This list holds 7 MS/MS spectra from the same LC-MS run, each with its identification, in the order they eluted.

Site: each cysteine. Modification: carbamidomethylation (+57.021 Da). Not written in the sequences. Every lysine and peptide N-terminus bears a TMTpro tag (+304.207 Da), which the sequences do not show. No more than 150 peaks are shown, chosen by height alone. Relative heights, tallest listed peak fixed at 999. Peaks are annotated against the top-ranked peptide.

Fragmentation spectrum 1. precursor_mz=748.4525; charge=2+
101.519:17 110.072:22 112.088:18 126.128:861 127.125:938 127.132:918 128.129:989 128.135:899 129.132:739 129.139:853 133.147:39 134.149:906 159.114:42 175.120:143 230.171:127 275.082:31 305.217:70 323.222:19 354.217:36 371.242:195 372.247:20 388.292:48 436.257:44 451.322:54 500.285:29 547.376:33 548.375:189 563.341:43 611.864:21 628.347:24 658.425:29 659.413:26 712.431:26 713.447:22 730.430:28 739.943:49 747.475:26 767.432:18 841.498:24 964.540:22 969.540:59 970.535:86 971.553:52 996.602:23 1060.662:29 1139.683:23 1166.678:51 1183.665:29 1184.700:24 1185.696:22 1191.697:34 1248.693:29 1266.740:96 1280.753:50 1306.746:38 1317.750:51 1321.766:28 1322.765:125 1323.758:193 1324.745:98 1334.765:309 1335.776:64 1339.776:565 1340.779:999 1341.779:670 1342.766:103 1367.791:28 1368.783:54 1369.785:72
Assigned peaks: [(112.09, "immonium R-NH3"), (126.13, "reporter ion"), (127.13, "reporter ion"), (127.13, "reporter ion"), (128.13, "reporter ion"), (128.14, "reporter ion"), (129.13, "reporter ion"), (129.14, "reporter ion"), (133.15, "reporter ion"), (134.15, "reporter ion"), (175.12, "y1"), (305.22, "intact tag"), (354.22, "y3-NH3"), (371.24, "y3"), (372.25, "y3 isotope"), (436.26, "b1"), (500.29, "y4"), (563.34, "b4++"), (611.86, "b5++"), (628.35, "y5"), (739.94, "precursor-NH3++"), (1060.66, "y6")]
Ranked matches:
  MKQEPVR 90%

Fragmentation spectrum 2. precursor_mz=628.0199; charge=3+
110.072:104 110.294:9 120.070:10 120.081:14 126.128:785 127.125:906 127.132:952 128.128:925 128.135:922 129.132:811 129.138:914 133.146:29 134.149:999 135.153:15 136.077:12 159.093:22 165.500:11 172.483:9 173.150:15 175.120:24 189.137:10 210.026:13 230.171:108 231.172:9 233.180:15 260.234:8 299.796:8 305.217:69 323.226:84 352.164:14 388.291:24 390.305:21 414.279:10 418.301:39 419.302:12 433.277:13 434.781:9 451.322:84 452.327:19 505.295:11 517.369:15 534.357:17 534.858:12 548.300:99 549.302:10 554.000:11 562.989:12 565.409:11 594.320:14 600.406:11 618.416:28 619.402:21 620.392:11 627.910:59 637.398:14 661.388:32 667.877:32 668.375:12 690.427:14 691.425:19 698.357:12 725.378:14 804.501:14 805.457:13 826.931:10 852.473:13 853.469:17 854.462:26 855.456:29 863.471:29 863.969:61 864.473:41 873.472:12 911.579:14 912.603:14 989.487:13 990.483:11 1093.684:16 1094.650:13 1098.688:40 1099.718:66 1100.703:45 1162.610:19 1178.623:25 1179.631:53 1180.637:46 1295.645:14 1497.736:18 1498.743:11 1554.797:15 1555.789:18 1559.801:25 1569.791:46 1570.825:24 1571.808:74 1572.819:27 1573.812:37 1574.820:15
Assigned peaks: [(126.13, "reporter ion"), (127.13, "reporter ion"), (127.13, "reporter ion"), (128.13, "reporter ion"), (128.14, "reporter ion"), (129.13, "reporter ion"), (129.14, "reporter ion"), (133.15, "reporter ion"), (134.15, "reporter ion"), (135.15, "reporter ion"), (159.09, "immonium W"), (305.22, "intact tag"), (433.28, "b2"), (451.32, "y1"), (452.33, "y1 isotope"), (505.30, "y5++"), (548.30, "b3"), (549.30, "b3 isotope"), (637.40, "y2"), (661.39, "b4"), (667.88, "y8++"), (668.38, "y8++ isotope"), (725.38, "y9++"), (853.47, "y4"), (855.46, "b6-H2O"), (873.47, "b6")]
Ranked matches:
  AGDLPDRDTWK 99%

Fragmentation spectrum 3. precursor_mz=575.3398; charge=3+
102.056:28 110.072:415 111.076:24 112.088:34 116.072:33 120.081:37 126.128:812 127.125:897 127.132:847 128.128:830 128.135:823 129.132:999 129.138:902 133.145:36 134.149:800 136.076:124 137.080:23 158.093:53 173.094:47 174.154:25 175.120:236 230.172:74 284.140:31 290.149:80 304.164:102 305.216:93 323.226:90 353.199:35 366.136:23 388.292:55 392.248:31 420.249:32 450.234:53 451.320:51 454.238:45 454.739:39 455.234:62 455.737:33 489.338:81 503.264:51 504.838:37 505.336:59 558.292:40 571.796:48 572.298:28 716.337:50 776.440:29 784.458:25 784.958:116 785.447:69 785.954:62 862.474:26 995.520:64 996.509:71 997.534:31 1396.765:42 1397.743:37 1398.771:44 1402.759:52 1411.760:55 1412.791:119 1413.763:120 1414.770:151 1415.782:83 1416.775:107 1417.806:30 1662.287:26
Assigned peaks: [(102.06, "immonium E"), (112.09, "immonium R-NH3"), (126.13, "reporter ion"), (127.13, "reporter ion"), (127.13, "reporter ion"), (128.13, "reporter ion"), (128.14, "reporter ion"), (129.13, "reporter ion"), (129.14, "reporter ion"), (133.15, "reporter ion"), (134.15, "reporter ion"), (158.09, "y1-NH3"), (175.12, "y1"), (304.16, "y2"), (305.22, "intact tag"), (392.25, "b1"), (504.84, "b4++"), (505.34, "b2"), (716.34, "y5")]
Ranked matches:
  SIAKPWEER 98%

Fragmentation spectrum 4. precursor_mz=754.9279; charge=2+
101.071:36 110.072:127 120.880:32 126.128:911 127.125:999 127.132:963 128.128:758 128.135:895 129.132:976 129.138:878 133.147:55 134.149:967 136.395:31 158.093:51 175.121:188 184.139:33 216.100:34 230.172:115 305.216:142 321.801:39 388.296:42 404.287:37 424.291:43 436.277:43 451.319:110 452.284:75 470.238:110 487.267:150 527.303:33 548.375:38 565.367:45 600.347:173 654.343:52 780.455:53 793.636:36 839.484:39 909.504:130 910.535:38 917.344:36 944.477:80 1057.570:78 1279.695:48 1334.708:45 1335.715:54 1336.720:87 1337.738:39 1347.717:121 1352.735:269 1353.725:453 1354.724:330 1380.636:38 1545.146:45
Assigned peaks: [(101.07, "immonium Q"), (126.13, "reporter ion"), (127.13, "reporter ion"), (127.13, "reporter ion"), (128.13, "reporter ion"), (128.14, "reporter ion"), (129.13, "reporter ion"), (129.14, "reporter ion"), (133.15, "reporter ion"), (134.15, "reporter ion"), (158.09, "y1-NH3"), (175.12, "y1"), (305.22, "intact tag"), (424.29, "a1"), (452.28, "b1"), (470.24, "y4-NH3"), (487.27, "y4"), (565.37, "b2"), (600.35, "y5"), (780.46, "b4"), (909.50, "b5"), (944.48, "y8"), (1057.57, "y9"), (1334.71, "b9"), (1335.72, "b9 isotope"), (1336.72, "b9 2nd isotope")]
Ranked matches:
  FISQELPSQR 99%

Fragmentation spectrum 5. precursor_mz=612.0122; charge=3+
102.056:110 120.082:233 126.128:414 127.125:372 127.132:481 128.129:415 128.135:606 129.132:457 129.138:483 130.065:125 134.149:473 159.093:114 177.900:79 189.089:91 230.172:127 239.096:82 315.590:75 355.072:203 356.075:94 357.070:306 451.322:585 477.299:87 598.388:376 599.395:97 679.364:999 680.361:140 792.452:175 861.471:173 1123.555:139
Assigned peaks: [(102.06, "immonium E"), (120.08, "immonium F"), (126.13, "reporter ion"), (127.13, "reporter ion"), (127.13, "reporter ion"), (128.13, "reporter ion"), (128.14, "reporter ion"), (129.13, "reporter ion"), (129.14, "reporter ion"), (134.15, "reporter ion"), (451.32, "y1"), (477.30, "b2"), (598.39, "y2"), (599.40, "y2 isotope"), (679.36, "b4"), (680.36, "b4 isotope"), (792.45, "b5"), (861.47, "b6-H2O"), (1123.56, "b8")]
Ranked matches:
  TASDLSEDLFK 99%

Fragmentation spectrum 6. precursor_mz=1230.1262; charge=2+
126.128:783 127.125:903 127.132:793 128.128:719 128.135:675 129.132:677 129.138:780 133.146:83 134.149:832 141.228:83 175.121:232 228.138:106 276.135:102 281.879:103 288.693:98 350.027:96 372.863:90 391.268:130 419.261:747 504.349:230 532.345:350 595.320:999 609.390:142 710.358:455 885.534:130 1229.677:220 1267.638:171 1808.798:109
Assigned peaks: [(126.13, "reporter ion"), (127.13, "reporter ion"), (127.13, "reporter ion"), (128.13, "reporter ion"), (128.14, "reporter ion"), (129.13, "reporter ion"), (129.14, "reporter ion"), (133.15, "reporter ion"), (134.15, "reporter ion"), (175.12, "y1"), (391.27, "a1"), (419.26, "b1"), (504.35, "a2"), (532.35, "b2"), (595.32, "y5"), (710.36, "y6"), (1267.64, "y11")]
Ranked matches:
  NLPTMTTESLEIDDGLYSR 90%

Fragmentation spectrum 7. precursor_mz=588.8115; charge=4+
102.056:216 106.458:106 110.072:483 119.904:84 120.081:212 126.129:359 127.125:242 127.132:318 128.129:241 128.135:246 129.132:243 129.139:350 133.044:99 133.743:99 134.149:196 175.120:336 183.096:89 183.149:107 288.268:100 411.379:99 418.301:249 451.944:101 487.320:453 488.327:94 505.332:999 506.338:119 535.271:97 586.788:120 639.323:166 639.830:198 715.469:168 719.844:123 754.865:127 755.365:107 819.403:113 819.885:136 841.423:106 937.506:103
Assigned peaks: [(102.06, "immonium E"), (110.07, "immonium H"), (120.08, "immonium F"), (126.13, "reporter ion"), (127.13, "reporter ion"), (127.13, "reporter ion"), (128.13, "reporter ion"), (128.14, "reporter ion"), (129.13, "reporter ion"), (129.14, "reporter ion"), (133.04, "immonium C(cam)"), (134.15, "reporter ion"), (175.12, "y1"), (418.30, "b1"), (487.32, "b2-H2O"), (488.33, "b2-H2O isotope"), (505.33, "b2"), (506.34, "b2 isotope"), (535.27, "y8++"), (639.32, "y10++"), (639.83, "y10++ isotope"), (715.47, "b4"), (754.87, "y12++"), (755.37, "y12++ isotope")]
Ranked matches:
  LSPLEACAHSFFDELRR 90%

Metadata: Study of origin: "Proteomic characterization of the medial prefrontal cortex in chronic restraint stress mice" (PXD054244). Sample species: Mus musculus. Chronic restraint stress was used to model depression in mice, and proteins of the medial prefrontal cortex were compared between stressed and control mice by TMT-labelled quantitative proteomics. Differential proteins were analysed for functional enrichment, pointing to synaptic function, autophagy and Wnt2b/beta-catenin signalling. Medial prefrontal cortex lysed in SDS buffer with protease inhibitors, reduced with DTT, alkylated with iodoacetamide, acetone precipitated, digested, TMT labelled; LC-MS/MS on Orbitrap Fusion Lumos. Recorded for this sample: material: medial prefrontal cortex. enzyme=trypsin. The instrument in this experiment was Orbitrap Fusion Lumos.